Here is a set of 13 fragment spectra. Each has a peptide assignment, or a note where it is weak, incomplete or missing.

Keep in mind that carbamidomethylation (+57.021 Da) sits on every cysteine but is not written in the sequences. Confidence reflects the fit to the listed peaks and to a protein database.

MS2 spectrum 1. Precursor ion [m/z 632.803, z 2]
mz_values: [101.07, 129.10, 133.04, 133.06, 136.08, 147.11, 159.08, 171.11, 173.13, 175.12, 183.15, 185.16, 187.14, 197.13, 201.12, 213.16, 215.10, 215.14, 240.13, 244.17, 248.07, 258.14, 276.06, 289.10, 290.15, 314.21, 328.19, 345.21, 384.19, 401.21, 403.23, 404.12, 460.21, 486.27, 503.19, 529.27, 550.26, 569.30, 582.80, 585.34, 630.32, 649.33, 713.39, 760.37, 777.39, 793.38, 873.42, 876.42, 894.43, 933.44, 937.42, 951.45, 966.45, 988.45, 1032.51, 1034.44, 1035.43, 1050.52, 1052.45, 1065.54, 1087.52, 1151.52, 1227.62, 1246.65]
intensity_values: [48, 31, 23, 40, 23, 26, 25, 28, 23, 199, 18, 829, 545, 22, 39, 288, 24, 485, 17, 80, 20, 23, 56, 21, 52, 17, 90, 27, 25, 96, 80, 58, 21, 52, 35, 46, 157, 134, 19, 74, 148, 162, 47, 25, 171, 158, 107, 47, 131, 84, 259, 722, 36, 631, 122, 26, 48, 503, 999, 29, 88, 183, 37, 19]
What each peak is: y(1) +R at 175.12, y(2) +D at 290.15, y(3) +L at 403.23, y(4) +M[+15.9949] at 550.26, y(5) +V at 649.33, y(6) +Q at 777.39, y(7) +C at 937.42, y(8) +D at 1052.45, y(9) +V at 1151.52, b(2) +IV at 213.16, b(3) +D at 328.19, y(4)-CH4SO at 486.27, y(5)-CH4SO at 585.34, y(6)-CH4SO at 713.39, y(6)-NH3 at 760.37, y(7)-CH4SO at 873.42, y(7)-H2O^2+ at 460.21, y(8)-CH4SO at 988.45, y(8)-H2O at 1034.44, y(8)-NH3 at 1035.43, y(9)-CH4SO at 1087.52, a(2) at 185.16, int VD at 215.10, int DC-CO at 248.07, int DC at 276.06, int CQ at 289.10, int DCQ at 404.12, int VDCQ at 503.19, imm Q at 101.07, imm C(cam) at 133.04
Interpretation: IVDCQVM[+15.9949]LDR
Confidence in the match: 0.99
Modifications: oxidation on M7
Bonds covered: 9 of 9

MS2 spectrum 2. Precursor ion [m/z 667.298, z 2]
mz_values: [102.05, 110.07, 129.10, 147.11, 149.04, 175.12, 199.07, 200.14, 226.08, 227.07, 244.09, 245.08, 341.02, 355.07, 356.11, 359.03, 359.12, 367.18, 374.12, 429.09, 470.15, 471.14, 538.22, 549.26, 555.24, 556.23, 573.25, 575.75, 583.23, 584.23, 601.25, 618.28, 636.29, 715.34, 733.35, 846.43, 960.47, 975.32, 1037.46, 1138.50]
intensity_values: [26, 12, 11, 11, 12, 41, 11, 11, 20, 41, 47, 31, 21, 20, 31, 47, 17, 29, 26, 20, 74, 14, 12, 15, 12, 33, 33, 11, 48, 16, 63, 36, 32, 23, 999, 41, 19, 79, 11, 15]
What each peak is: y(1) +R at 175.12, y(5) at 549.26, y(6) +S at 636.29, y(7) +P at 733.35, y(7)^2+ at 367.18, y(8) +I at 846.43, y(9) +N at 960.47, b(2) +ED at 245.08, b(3) +E at 374.12, b(5) +NI at 601.25, y(6)-H2O at 618.28, y(7)-H2O at 715.34, b(2)-H2O at 227.07, b(3)-H2O at 356.11, b(4)-H2O at 470.15, b(4)-NH3 at 471.14, b(5)-H2O at 583.23, b(5)-NH3 at 584.23, a(1) at 102.05, a(5) at 573.25, int EN-H2O at 226.08, int EN at 244.09, int DEN at 359.12
Interpretation: EDENIPSGTSER
Confidence in the match: 0.99
Modifications: none
Bonds covered: 7 of 11

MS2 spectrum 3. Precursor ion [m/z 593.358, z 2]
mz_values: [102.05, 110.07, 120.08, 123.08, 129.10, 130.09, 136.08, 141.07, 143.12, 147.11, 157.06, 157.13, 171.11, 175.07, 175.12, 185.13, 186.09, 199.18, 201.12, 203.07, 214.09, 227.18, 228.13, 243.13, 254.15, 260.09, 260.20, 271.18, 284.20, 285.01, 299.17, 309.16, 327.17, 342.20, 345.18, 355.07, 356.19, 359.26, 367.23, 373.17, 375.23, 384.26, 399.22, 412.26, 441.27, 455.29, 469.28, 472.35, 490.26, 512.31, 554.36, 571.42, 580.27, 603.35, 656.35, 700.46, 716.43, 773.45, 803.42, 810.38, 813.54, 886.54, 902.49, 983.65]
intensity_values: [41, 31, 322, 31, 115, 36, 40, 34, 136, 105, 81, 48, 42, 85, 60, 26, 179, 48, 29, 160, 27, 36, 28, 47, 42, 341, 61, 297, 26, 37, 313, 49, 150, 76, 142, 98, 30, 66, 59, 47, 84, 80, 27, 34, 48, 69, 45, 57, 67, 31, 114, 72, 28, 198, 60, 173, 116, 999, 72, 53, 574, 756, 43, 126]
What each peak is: y(1) +K at 147.11, y(2) +L at 260.20, y(3) +V at 359.26, y(4) +I at 472.35, y(5) +V at 571.42, y(6) +E at 700.46, y(7) +L at 813.54, y(9) +GI at 983.65, b(2) +SD at 203.07, b(3) +G at 260.09, b(4) +I at 373.17, y(1)-H2O at 129.10, y(1)-NH3 at 130.09, a(2) at 175.07, a(4) at 345.18, int GIL at 284.20, int LEV at 342.20, int DGIL at 399.22, int ILEV at 455.29, imm E at 102.05
Interpretation: SDGILEVIVLK
Confidence in the match: 0.99
Modifications: none
Bonds covered: 9 of 10

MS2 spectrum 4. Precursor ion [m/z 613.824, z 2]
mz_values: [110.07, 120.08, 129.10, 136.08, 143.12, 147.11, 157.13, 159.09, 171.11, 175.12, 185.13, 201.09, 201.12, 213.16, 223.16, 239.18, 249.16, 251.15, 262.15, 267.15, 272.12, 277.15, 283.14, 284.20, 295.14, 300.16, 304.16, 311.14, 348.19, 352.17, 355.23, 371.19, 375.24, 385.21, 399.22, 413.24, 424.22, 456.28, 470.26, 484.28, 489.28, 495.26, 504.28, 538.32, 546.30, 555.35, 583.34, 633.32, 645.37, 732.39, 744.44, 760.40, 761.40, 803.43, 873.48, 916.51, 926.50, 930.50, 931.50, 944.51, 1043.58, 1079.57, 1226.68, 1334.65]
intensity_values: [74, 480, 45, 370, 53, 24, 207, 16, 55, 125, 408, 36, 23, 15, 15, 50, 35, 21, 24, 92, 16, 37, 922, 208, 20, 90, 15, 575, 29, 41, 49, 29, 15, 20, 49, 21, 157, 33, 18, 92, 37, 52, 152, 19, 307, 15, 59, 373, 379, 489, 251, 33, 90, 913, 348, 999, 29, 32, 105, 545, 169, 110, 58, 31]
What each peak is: y(1) +R at 175.12, y(2) +E at 304.16, y(4) +SL at 504.28, y(5) +E at 633.32, y(6) +V at 732.39, y(7) +A at 803.43, y(8) +L at 916.51, y(9) +Y at 1079.57, b(2) +FY at 311.14, b(3) +L at 424.22, b(4) +A at 495.26, a(2) at 283.14, int AV-CO at 143.12, int LA-CO at 157.13, int AV at 171.11, int LA at 185.13, int SL at 201.12, int YL-CO at 249.16, int YL at 277.15, int LAV at 284.20, int AVE at 300.16, int YLA at 348.19, int LAVE at 413.24, imm F at 120.08, imm Y at 136.08
Interpretation: FYLAVESLER
Confidence in the match: 0.99
Modifications: none
Bonds covered: 8 of 9

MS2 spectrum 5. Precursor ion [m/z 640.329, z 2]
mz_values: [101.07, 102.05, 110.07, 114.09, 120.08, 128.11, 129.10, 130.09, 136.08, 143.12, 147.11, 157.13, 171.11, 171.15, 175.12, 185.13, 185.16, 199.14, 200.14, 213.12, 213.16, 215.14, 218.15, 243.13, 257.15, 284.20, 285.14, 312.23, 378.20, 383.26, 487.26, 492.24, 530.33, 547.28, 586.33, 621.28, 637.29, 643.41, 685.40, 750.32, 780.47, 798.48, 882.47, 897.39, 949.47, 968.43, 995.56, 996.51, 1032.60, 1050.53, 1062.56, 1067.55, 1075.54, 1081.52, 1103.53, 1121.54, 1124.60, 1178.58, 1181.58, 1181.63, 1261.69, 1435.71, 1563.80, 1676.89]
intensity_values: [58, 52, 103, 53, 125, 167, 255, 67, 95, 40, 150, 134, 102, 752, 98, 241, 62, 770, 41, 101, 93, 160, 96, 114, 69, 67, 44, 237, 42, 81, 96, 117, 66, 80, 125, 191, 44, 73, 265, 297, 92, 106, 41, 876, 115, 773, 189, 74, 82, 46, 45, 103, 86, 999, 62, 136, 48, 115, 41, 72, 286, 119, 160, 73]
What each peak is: y(1) +K at 147.11, y(4) +GSS at 378.20, y(5) +N at 492.24, y(6) +E at 621.28, y(7) +E at 750.32, y(8) +F at 897.39, y(9) +A at 968.43, y(10) +L at 1081.52, b(2) +VV at 199.14, b(3) +L at 312.23, b(4) +A at 383.26, b(5) +F at 530.33, y(1)-H2O at 129.10, y(1)-NH3 at 130.09, a(2) at 171.15, int LA-CO at 157.13, int LA at 185.13, int VL-CO at 185.16, int VL at 213.16, int VLA at 284.20, imm E at 102.05, imm F at 120.08
Interpretation: VVLAFEENGSSK
Confidence in the match: 0.99
Modifications: none
Bonds covered: 8 of 11

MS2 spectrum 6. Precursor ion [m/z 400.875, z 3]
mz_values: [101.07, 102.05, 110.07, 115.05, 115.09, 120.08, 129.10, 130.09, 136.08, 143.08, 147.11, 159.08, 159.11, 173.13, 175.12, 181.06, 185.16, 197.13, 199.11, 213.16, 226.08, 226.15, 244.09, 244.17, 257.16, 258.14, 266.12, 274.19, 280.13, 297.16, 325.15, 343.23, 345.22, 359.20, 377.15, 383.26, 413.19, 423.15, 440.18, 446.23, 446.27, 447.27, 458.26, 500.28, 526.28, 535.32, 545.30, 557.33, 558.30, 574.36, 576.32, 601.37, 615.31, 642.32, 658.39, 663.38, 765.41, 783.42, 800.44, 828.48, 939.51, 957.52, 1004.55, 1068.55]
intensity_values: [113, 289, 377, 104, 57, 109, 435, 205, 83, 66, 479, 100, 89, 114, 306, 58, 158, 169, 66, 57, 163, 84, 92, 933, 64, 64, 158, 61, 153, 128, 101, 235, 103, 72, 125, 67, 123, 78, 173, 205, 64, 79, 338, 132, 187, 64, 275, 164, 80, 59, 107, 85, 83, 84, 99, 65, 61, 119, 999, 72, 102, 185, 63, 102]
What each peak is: y(1) +K at 147.11, y(7) at 828.48, y(8) +E at 957.52, b(2) +GG at 115.05, b(3) +E at 244.09, y(1)-H2O at 129.10, y(1)-NH3 at 130.09, y(8)-H2O at 939.51, y(9)-H2O at 1068.55, b(3)-H2O at 226.08, imm E at 102.05
Interpretation: GGEEM[+15.9949]IRPPAK
Confidence in the match: 0.85
Other possibilities: GGEEM[+15.9949]IRPAPK 0.05
The peaks leave doubt about the order of one residue pair.
Modifications: oxidation on M5
Bonds covered: 4 of 10

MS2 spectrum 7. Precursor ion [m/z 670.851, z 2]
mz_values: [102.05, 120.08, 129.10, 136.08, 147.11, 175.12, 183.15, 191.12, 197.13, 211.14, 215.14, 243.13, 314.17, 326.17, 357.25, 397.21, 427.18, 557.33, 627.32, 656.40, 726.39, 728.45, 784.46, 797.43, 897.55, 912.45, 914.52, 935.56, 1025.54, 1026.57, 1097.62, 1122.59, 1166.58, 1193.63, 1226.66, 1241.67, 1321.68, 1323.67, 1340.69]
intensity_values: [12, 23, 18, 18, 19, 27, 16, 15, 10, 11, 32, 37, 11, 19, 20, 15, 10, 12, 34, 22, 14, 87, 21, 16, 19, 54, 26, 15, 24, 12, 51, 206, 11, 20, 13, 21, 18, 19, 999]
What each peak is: y(1) +R at 175.12, y(5) at 627.32, y(6) +V at 726.39, y(7) +A at 797.43, y(8) +D at 912.45, y(9) +L at 1025.54, y(10) +P at 1122.59, y(11) +A at 1193.63, b(11) at 1166.58, a(2) at 191.12, prec at 1340.69, int PLD at 326.17, int APLD at 397.21, imm E at 102.05, imm F at 120.08
Interpretation: FAPLDAVHVSER
Confidence in the match: 0.99
Modifications: none
Bonds covered: 8 of 11

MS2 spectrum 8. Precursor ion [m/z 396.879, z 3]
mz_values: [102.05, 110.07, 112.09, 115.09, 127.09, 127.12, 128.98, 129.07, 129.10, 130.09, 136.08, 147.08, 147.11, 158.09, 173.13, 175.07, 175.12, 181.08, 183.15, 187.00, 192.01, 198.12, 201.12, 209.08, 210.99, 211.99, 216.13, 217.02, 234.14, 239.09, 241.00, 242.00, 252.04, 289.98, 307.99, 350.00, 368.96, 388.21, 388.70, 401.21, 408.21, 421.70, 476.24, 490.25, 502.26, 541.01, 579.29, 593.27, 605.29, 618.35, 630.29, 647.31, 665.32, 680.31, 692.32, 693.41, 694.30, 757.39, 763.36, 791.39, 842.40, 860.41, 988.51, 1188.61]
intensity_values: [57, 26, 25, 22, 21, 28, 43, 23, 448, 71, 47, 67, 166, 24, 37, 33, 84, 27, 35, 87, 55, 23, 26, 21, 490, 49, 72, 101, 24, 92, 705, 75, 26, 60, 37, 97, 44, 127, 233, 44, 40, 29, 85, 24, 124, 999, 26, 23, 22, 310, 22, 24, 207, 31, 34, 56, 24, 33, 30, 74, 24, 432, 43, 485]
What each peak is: y(1) +K at 147.11, y(6) at 476.24, y(7) +E at 605.29, y(8) +S at 692.32, y(9) +A at 763.36, y(10) +P at 860.41, y(11) +K at 988.51, b(2) +LS at 201.12, y(1)-H2O at 129.10, y(1)-NH3 at 130.09, y(10)-H2O at 842.40, y(10)-H2O^2+ at 421.70, a(2) at 173.13, prec at 1188.61, imm E at 102.05
Interpretation: LSKPASESGGGAK
Confidence in the match: 0.90
Modifications: none
Bonds covered: 7 of 12

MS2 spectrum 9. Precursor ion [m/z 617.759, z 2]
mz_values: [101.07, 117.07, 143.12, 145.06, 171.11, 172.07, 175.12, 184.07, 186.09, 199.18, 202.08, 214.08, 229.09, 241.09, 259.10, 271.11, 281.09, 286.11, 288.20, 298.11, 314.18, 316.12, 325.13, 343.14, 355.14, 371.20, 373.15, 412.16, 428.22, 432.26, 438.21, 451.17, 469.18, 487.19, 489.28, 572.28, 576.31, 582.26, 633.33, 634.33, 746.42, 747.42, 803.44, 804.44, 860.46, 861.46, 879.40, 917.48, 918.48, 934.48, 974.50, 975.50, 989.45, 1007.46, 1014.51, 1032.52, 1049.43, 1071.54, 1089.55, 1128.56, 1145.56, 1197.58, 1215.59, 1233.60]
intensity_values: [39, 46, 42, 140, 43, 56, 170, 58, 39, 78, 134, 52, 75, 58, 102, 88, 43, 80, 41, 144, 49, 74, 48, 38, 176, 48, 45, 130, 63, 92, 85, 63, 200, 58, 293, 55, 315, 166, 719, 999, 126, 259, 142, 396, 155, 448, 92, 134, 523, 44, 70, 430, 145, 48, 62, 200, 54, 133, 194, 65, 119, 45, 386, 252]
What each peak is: y(1) +R at 175.12, y(8) at 1049.43, b(2) +NA at 186.09, imm Q at 101.07
Interpretation: NASNQDDWER
Confidence in the match: 0.60
Other possibilities: other 0.40

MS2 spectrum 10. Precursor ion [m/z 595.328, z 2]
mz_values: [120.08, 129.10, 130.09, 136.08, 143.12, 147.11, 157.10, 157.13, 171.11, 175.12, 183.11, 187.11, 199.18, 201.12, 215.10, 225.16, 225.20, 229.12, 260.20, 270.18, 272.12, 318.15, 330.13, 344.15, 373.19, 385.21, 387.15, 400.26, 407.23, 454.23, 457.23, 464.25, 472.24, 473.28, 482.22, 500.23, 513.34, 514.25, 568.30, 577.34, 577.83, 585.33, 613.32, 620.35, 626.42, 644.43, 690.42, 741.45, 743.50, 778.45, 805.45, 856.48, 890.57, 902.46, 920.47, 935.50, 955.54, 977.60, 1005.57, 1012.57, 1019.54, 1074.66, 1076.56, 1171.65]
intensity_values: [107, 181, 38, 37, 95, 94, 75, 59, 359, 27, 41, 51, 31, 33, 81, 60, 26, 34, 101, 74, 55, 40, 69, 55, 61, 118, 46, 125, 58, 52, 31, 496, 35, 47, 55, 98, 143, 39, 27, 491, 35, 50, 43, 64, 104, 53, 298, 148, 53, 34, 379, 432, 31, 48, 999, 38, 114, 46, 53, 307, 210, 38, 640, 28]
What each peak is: y(1) +K at 147.11, y(2) +L at 260.20, y(3) +M[+15.9949] at 407.23, y(4) +G at 464.25, y(5) +L at 577.34, y(6) +L at 690.42, y(7) +D at 805.45, y(8) +D at 920.47, y(9) +V at 1019.54, y(10) +G at 1076.56, b(2) +LG at 171.11, b(3) +V at 270.18, b(4) +D at 385.21, b(5) +D at 500.23, b(6) +L at 613.32, y(1)-H2O at 129.10, y(1)-NH3 at 130.09, y(4)-CH4SO at 400.26, y(5)-CH4SO at 513.34, y(6)-CH4SO at 626.42, y(7)-CH4SO at 741.45, y(8)-CH4SO at 856.48, y(8)-H2O at 902.46, y(9)-CH4SO at 955.54, y(10)-CH4SO at 1012.57, b(5)-H2O at 482.22, a(2) at 143.12, a(5) at 472.24, a(6) at 585.33, int GV at 157.10, int VD-CO at 187.11, int DL-CO at 201.12, int VD at 215.10, int DL at 229.12, int GVD at 272.12, int LGM[+15.9949] at 318.15, int VDD at 330.13, int DDL at 344.15, int GVDD at 387.15, int DDLL at 457.23
Interpretation: LGVDDLLGM[+15.9949]LK
Confidence in the match: 0.99
Modifications: oxidation on M9
Bonds covered: 10 of 10

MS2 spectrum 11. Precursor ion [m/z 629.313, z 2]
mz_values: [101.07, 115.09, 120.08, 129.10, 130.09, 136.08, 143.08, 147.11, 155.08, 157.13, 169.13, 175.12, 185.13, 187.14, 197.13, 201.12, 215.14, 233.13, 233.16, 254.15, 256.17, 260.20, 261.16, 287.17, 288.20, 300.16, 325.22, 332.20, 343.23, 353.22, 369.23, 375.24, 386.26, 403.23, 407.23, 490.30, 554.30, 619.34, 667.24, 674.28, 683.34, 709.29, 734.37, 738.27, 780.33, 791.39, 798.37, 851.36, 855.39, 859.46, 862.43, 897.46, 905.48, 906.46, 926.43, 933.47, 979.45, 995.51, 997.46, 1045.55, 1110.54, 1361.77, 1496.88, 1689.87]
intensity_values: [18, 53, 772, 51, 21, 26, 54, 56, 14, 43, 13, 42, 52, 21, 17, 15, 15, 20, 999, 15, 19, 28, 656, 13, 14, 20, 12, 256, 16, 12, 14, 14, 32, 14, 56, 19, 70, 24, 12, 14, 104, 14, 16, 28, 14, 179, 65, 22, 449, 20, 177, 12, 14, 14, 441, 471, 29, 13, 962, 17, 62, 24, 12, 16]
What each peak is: y(1) +K at 147.11, y(2) +I at 260.20, y(3) +M[+15.9949] at 407.23, y(4) +F at 554.30, y(5) +E at 683.34, y(6) +D at 798.37, y(7) +G at 855.39, y(8) +A at 926.43, y(9) +A at 997.46, y(10) +L at 1110.54, b(2) +FL at 261.16, b(3) +A at 332.20, b(4) +A at 403.23, y(1)-H2O at 129.10, y(1)-NH3 at 130.09, y(3)-CH4SO at 343.23, y(4)-CH4SO at 490.30, y(5)-CH4SO at 619.34, y(6)-CH4SO at 734.37, y(7)-CH4SO at 791.39, y(8)-CH4SO at 862.43, y(9)-CH4SO at 933.47, y(9)-H2O at 979.45, a(2) at 233.16, a(4) at 375.24, int AA-CO at 115.09, int AA at 143.08, int LA-CO at 157.13, int LA at 185.13, int LAA at 256.17, imm F at 120.08
Interpretation: FLAAGDEFM[+15.9949]IK
Confidence in the match: 0.99
Modifications: oxidation on M9
Bonds covered: 10 of 10

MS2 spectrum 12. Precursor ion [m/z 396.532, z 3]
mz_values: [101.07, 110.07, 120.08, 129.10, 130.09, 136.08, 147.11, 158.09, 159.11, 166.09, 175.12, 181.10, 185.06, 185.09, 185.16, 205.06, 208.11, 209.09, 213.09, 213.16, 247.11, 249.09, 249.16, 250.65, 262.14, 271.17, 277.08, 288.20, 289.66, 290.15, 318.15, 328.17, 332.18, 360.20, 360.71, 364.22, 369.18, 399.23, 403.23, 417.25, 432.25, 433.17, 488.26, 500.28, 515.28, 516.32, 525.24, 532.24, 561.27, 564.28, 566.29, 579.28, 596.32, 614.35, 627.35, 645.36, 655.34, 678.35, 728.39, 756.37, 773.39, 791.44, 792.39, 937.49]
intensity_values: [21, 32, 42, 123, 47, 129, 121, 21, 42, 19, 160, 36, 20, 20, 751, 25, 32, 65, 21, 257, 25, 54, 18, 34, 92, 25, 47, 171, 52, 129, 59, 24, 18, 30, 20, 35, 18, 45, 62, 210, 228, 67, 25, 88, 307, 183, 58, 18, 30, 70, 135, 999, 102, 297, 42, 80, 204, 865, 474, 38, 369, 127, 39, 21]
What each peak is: y(1) +R at 175.12, y(2) +L at 288.20, y(3) +E at 417.25, y(4) +M[+15.9949] at 564.28, y(5)^2+ +V at 332.18, b(5) at 525.24, y(1)-NH3 at 158.09, y(2)-NH3 at 271.17, y(3)-H2O at 399.23, y(4)-CH4SO at 500.28, y(8)-CH4SO at 937.49, a(2) at 159.11, imm H at 110.07
Interpretation: SVHNSVM[+15.9949]ELR
Confidence in the match: 0.90
Modifications: oxidation on M7
Bonds covered: 5 of 9

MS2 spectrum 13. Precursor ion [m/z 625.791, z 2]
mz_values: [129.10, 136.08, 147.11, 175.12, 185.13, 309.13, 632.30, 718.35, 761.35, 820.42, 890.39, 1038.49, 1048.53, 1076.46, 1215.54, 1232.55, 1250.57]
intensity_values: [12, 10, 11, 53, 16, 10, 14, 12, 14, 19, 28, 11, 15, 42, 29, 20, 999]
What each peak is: y(1) +R at 175.12, y(6) at 632.30, b(7) at 761.35, b(8) +E at 890.39, b(10) +AD at 1076.46, prec at 1250.57
Interpretation: GFREEAAEADR
Confidence in the match: 0.90
Modifications: none
Bonds covered: 4 of 10

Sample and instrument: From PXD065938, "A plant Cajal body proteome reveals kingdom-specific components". Sample from Nicotiana benthamiana. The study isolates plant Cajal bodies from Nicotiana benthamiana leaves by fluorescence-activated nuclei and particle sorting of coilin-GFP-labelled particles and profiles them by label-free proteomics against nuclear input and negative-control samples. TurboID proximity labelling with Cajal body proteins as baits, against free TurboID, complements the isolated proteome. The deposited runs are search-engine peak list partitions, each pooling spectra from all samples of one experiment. Protein cleavage by trypsin. The peak lists were processed by MaxQuant, which moves fragments of known charge to their 1+ m/z.